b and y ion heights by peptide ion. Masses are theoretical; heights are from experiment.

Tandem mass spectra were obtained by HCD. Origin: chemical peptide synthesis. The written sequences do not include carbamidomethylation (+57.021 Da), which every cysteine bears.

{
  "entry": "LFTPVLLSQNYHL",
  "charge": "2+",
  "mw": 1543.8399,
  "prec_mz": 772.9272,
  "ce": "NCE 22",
  "mz": [261.160,269.161,362.207,546.267,558.329,592.327,642.851,671.413,674.326,707.380,761.358,784.497,874.442,987.526,1086.594,1183.647,1284.695],
  "RelativeIntensity": [400,40,410,50,70,999,839,130,60,40,320,110,250,190,50,649,160],
  "assignment": ["b2+","y2+","b3+","y4+","b5+","y10++","y11++","b6+","y5+","b12++","y6+","b7+","y7+","y8+","y9+","y10+","y11+"]
}

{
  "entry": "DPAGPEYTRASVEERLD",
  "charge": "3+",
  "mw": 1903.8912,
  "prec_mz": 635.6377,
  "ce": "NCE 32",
  "mz": [134.045,213.087,284.124,341.146,403.230,532.273,537.781,588.304,661.315,669.836,734.357,760.384,782.884,811.394,846.913,847.416,895.439,918.453],
  "RelativeIntensity": [10,220,170,90,20,70,10,40,20,130,70,10,569,999,549,430,10,10],
  "assignment": ["y1+","b2+","b3+","b4+","y3+","y4+","y9++","y10++","y5+","y11++","y12++","y6+","y13++","y14++","y15++","y7+","y16++","y8+"]
}

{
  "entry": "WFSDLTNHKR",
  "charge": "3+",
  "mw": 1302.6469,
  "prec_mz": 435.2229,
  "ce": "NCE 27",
  "mz": [175.119,220.640,277.662,303.214,328.185,334.155,384.727,440.273,442.241,485.757,554.316,559.291,655.363,768.448,883.474,970.506],
  "RelativeIntensity": [120,20,20,70,80,20,260,80,160,759,140,999,200,50,60,30],
  "assignment": ["y1+","y3++","y4++","y2+","y5++","b2+","y6++","y3+","y7++","y8++","y4+","y9++","y5+","y6+","y7+","y8+"]
}

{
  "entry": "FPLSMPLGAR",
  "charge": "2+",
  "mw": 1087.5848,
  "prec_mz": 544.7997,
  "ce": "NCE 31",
  "mz": [175.119,245.128,257.161,303.178,322.681,358.213,416.262,445.245,471.265,513.314,576.285,644.355,731.387,844.471,941.524],
  "RelativeIntensity": [30,260,20,20,20,80,20,60,709,659,30,230,999,729,130],
  "assignment": ["y1+","b2+","y5++","y3+","y6++","b3+","y4+","b4+","y9++","y5+","b5+","y6+","y7+","y8+","y9+"]
}

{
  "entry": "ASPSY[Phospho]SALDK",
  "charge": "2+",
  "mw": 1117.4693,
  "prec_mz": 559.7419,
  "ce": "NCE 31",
  "mz": [147.113,159.076,262.140,480.707,524.223,533.293,586.191,776.323,863.355,960.407],
  "RelativeIntensity": [30,40,30,999,40,20,30,30,90,100],
  "assignment": ["y1+","b2+","y2+","y8++","y9++","y5+","b5+","y6+","y7+","y8+"]
}

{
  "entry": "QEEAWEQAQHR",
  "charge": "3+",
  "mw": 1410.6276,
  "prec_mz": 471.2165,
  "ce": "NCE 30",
  "mz": [156.593,175.119,220.622,256.140,258.108,312.178,320.170,384.691,387.151,440.236,458.188,477.731,511.274,513.249,577.771,619.265,639.332,642.292,644.267,768.375,773.310,954.454,1025.491],
  "RelativeIntensity": [20,320,10,110,70,370,90,290,100,450,50,739,999,460,300,20,879,60,40,629,40,90,20],
  "assignment": ["y2++","y1+","y3++","y4++","b2+","y2+","y5++","y6++","b3+","y3+","b4+","y7++","y4+","y8++","y9++","b10++","y5+","y10++","b5+","y6+","b6+","y7+","y8+"]
}

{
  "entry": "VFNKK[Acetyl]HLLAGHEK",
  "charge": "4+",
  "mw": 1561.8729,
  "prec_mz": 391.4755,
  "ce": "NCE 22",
  "mz": [147.113,207.111,247.144,276.155,327.682,358.873,384.224,398.727,401.572,429.916,439.586,452.754,455.269,470.236,488.609,489.282,537.806,541.273,601.854,654.357,658.875,767.441],
  "RelativeIntensity": [40,10,50,20,10,10,50,30,40,10,619,40,30,50,999,170,30,120,50,90,40,30],
  "assignment": ["y1+","y3++","b2+","y2+","y6++","y9+++","y7++","b6++","y10+++","b11+++","y11+++","y8++","b7++","y4+","y12+++","b4+","y9++","y5+","y10++","y6+","y11++","y7+"]
}

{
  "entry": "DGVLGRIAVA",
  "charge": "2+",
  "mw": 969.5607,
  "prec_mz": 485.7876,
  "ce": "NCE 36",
  "mz": [173.056,189.123,272.124,299.669,529.346,586.367,598.331,699.451,711.415,782.452,798.520,881.520],
  "RelativeIntensity": [130,70,210,10,30,579,110,999,80,230,40,20],
  "assignment": ["b2+","y2+","b3+","b6++","y5+","y6+","b6+","y7+","b7+","b8+","y8+","b9+"]
}

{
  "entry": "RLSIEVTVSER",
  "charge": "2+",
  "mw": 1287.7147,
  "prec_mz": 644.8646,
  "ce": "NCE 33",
  "mz": [175.119,270.192,304.162,357.224,391.194,400.237,470.309,490.262,591.310,599.351,690.378,698.420,799.467,819.421,898.536,932.505,985.568,1019.537,1114.610,1132.621],
  "RelativeIntensity": [999,40,30,30,30,40,30,40,70,270,210,150,160,100,200,90,90,220,330,270],
  "assignment": ["y1+","b2+","y2+","b3+","y3+","b7++","b4+","y4+","y5+","b5+","y6+","b6+","b7+","y7+","b8+","y8+","b9+","y9+","b10+","y10+"]
}

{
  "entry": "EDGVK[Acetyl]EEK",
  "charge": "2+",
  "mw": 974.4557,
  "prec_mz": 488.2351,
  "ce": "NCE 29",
  "mz": [147.113,245.077,276.155,286.140,302.098,337.690,366.200,405.198,575.304,674.372,731.393,846.420],
  "RelativeIntensity": [360,40,130,20,30,70,40,190,999,70,340,100],
  "assignment": ["y1+","b2+","y2+","b5++","b3+","y5++","y6++","y3+","y4+","y5+","y6+","y7+"]
}

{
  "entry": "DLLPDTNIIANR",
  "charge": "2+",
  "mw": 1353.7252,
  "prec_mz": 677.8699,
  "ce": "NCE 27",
  "mz": [229.118,289.162,342.202,360.199,473.283,507.272,563.814,586.367,700.410,801.458,916.485,995.541,1013.537,1126.621],
  "RelativeIntensity": [599,20,110,70,110,919,230,30,40,100,70,20,999,30],
  "assignment": ["b2+","y2+","b3+","y3+","y4+","y9++","y10++","y5+","y6+","y7+","y8+","b9+","y9+","y10+"]
}

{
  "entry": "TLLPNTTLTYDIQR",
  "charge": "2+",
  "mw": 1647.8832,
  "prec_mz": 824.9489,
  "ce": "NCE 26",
  "mz": [175.119,215.139,303.178,328.223,416.262,531.289,640.366,661.341,694.352,717.883,795.400,908.484,1009.531,1110.579,1224.622,1321.675,1434.759],
  "RelativeIntensity": [20,450,20,100,50,40,20,999,70,310,160,100,100,90,60,470,30],
  "assignment": ["y1+","b2+","y2+","b3+","y3+","y4+","b6+","y11++","y5+","y12++","y6+","y7+","y8+","y9+","y10+","y11+","y12+"]
}

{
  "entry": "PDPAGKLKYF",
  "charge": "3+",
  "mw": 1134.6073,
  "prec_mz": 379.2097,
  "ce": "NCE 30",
  "mz": [166.086,213.087,285.668,310.140,329.150,349.715,378.226,381.177,404.240,413.745,438.198,457.245,462.271,485.771,519.785,566.293,570.329,698.424,755.445,826.482],
  "RelativeIntensity": [659,999,20,110,340,20,40,50,20,90,90,240,689,10,110,30,140,40,180,180],
  "assignment": ["y1+","b2+","y4++","b3+","y2+","y5++","y6++","b4+","b8++","y7++","b5+","y3+","y8++","b9++","y9++","b6+","y4+","y5+","y6+","y7+"]
}

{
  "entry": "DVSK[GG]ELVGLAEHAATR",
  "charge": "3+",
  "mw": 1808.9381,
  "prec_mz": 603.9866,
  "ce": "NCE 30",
  "mz": [175.119,215.103,278.154,302.135,342.675,347.204,378.193,418.241,434.735,463.246,512.780,555.300,569.322,633.844,673.315,684.342,754.913,755.379,786.399,798.429,868.464,925.485,942.489,1024.553,1137.637,1266.680],
  "RelativeIntensity": [57,333,161,103,80,103,161,207,92,574,390,287,436,700,57,241,310,494,69,999,69,471,69,126,69,34],
  "assignment": ["y1+","b2+","y5++","b3+","y6++","y3+","y7++","y4+","y8++","y9++","y10++","y5+","y11++","y12++","b5+","y6+","y13++","y7+","b6+","y14++","y8+","y9+","b8+","y10+","y11+","y12+"]
}